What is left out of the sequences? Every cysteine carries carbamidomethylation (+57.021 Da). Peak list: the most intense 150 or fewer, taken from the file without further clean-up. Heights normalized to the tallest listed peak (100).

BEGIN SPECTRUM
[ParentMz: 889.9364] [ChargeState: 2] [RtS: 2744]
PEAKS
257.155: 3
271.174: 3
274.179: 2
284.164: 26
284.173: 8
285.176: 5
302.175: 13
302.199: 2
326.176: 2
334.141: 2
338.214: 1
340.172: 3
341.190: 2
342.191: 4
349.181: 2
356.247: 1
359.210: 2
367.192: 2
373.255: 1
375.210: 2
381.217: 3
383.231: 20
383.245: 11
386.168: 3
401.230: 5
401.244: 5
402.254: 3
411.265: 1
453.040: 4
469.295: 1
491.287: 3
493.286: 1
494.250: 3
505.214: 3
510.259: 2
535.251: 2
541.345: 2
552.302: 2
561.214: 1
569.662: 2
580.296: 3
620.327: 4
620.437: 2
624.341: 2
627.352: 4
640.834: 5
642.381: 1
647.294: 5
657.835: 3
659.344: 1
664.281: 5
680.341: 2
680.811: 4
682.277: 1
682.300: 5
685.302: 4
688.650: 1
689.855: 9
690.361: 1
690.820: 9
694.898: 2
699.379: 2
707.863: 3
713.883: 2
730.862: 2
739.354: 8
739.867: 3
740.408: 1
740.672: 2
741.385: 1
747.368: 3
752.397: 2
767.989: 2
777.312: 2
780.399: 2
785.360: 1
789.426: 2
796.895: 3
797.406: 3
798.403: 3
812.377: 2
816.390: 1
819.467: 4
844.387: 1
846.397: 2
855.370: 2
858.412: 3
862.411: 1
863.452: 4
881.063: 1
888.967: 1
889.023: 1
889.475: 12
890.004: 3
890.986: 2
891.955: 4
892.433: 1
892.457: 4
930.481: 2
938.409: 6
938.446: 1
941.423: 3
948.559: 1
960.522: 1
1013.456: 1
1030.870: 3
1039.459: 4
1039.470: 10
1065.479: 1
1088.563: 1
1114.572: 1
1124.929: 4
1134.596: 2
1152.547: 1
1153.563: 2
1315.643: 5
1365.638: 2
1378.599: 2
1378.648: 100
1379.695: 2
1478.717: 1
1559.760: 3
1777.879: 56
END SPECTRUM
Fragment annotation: 349.181 y3 +DSK | 535.251 y4 +W | 682.300 y5 +M(ox) | 938.409 y7 +QQ | 1039.459 y8 +T | 1152.547 y9 +L | 1378.648 y11 +PE | 739.354 y12^2 +V | 302.175 b3 +SLT | 401.244 b4 +V | 740.408 b7 +PEL | 664.281 y5-H2O | 680.811 y11-H2O^2 | 284.164 b3-H2O | 383.231 b4-H2O | 274.179 a3 | 326.176 internal-VPE | 411.265 internal-LTVP | 505.214 internal-TQQM(ox)
Interpretation: SLTVPELTQQM(ox)WDSK (90%)
Modified residues: oxidation on M11
Chemical formula: C77H123N19O27S
Share of listed intensity explained: 38%
Backbone bonds with an ion: 8 of 14
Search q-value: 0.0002

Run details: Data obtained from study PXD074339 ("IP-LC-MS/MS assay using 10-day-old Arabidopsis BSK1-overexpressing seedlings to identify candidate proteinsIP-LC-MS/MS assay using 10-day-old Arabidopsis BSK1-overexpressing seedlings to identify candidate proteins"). Species: Arabidopsis thaliana. Experimental condition: material: seedlings; time: 10 days; extract: anti-GFP immunoprecipitation. Digested with trypsin. Note that the data were acquired on timsTOF Pro with CID fragmentation.